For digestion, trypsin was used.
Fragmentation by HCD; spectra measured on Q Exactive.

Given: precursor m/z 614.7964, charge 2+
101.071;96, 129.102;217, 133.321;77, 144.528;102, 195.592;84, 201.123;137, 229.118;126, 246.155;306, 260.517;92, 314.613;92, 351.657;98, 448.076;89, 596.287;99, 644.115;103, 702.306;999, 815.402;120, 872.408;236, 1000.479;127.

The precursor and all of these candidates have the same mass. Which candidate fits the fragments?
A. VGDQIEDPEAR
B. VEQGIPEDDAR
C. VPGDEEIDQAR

Select B (VEQGIPEDDAR). The b and y ion matches total 1 for A, 7 for B and 1 for C.

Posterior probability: 0.99
Marked peaks: 101.071 immonium Q, 201.123 a2, 229.118 b2, 246.155 y2, 351.657 y6++, 702.306 y6, 815.402 y7, 872.408 y8, 1000.479 y9